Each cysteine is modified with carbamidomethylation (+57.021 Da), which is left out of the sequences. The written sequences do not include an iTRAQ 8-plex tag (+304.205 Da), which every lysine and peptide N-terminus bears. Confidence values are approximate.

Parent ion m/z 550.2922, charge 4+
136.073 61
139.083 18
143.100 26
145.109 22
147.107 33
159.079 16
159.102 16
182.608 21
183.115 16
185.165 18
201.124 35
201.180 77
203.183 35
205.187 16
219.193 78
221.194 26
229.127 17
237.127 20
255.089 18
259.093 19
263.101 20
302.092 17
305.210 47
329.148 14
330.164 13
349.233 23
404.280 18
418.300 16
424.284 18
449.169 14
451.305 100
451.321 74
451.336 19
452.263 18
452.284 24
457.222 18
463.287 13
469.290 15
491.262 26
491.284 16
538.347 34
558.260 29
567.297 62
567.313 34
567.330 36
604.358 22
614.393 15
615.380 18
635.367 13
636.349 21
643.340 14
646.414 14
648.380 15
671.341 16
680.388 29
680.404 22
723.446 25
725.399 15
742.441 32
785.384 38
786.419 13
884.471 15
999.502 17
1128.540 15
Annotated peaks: 451.321 y1, 614.393 y2, 742.441 y3, 452.284 b1, 567.313 b2, 680.388 b3, 999.502 b6, 1128.540 b7, 725.399 y3-NH3, 424.284 a1, 136.073 imm Y
Candidate: FN[+0.9840]LFDGEISQQYK
How sure: high
Modifications: deamidation on N2; Formula: C87[13C]14H152N22[15N]2O30; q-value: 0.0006; Neutral mass: 2197.140 Da; Order not shown by the fragments: F4-G6, I8-Q10

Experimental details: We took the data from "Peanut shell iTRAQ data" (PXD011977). Sample source (organism): Arachis hypogaea. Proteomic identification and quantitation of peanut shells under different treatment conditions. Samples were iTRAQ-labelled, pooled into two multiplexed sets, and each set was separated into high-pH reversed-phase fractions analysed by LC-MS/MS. Sample details: run type: fraction series; material: shell; extract: high-pH reversed-phase peptide fraction; itraq channels: mixed treatment conditions. Proteins were proteolysed with trypsin. MS used: TripleTOF 5600.